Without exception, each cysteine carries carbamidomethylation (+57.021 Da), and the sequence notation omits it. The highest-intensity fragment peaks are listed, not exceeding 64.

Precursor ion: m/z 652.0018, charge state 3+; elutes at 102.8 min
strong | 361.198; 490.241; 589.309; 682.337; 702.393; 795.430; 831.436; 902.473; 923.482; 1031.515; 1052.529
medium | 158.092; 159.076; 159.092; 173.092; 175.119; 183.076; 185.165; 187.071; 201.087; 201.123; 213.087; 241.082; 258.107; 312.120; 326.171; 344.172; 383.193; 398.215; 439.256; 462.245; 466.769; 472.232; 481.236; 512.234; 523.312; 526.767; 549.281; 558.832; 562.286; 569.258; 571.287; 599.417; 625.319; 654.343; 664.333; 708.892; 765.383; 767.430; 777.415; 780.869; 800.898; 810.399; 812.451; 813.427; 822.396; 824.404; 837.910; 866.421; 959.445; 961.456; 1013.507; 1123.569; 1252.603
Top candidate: LPDLGEGLQEAELVEWR
Match confidence: moderate, 80%
Alternative assignments: PLDLGEGLQEAELVEWR (very low, 15%)
Fragment annotation (top candidate): y4 = 589.309; y5 = 702.393; y6 = 831.436; y2 = 361.198; y3 = 490.241; b7 = 682.337; y7 = 902.473; b8 = 795.430; y8 = 1031.515; b9 = 923.482; b10 = 1052.529; y1 = 175.119; b12 = 1252.603; a8 = 767.430; int(EA) = 201.087; int(QE) = 258.107; b3 = 326.171; y6-H2O = 813.427; b6 = 625.319; y9-H2O^2 = 571.287; y2-NH3 = 344.172; imm(W) = 159.092; int(PDLGE) = 512.234; a7 = 654.343; b8-H2O = 777.415; b11 = 1123.569; int(PD) = 213.087; int(EA-CO) = 173.092; b7-H2O = 664.333; int(GE) = 187.071; b4 = 439.256; int(PDLGEG) = 569.258; y3-H2O = 472.232; y8-H2O = 1013.507; int(PDLG) = 383.193; int(GE-CO) = 159.076; int(EA-H2O) = 183.076; y1-NH3 = 158.092

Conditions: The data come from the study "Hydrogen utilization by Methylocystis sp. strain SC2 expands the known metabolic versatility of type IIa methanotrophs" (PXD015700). The material is from Methylocystis hydrogenophila. Experimental condition: strain: SC2; material: cells. Protein digestion was performed with trypsin. Acquired on Q Exactive.